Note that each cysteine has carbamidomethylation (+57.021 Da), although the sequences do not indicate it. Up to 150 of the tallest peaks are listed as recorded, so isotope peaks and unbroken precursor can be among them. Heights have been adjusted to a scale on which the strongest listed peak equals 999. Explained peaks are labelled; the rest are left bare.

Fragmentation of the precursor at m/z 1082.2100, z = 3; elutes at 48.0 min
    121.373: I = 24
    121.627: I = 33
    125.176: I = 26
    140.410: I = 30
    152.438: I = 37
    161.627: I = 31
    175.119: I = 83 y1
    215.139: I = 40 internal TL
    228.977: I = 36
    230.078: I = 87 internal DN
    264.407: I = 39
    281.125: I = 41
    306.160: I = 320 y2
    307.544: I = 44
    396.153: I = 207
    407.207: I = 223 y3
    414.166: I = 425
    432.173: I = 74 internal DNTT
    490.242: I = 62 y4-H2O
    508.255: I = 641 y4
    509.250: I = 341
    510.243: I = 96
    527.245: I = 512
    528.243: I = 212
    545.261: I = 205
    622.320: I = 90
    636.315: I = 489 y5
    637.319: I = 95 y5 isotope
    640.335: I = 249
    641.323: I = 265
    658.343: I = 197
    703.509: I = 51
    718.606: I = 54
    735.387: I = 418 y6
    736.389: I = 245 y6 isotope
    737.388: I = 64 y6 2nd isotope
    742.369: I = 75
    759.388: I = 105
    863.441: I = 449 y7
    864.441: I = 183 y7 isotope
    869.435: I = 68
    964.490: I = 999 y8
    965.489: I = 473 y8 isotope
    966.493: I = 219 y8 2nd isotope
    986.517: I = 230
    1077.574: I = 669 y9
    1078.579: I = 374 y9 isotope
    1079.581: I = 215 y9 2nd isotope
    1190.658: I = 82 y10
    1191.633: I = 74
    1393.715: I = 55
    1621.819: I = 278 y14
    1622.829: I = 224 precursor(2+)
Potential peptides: {"[+42.0106]-HLDTTQQMIANSLKDNTTLLTQVQTTMR": "85%", "HLDTTQQMIANSLK[+42.0106]DNTTLLTQVQTTMR": "5%"}
These differ only in where the modification sits.
Mods: acetylation on the N-terminus
Elemental formula: C135H230N40O48S2
Calculated mass: 3243.6228 Da
Precursor mass error: -4.5 ppm
Share of listed intensity explained: 65%
Backbone bonds with an ion: 11 of 27
Protein's organism: Homo sapiens
Residues whose order the peaks leave open: H1-K14, D15-T18

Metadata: Source organism: Homo sapiens. Peptide fragmentation: HCD.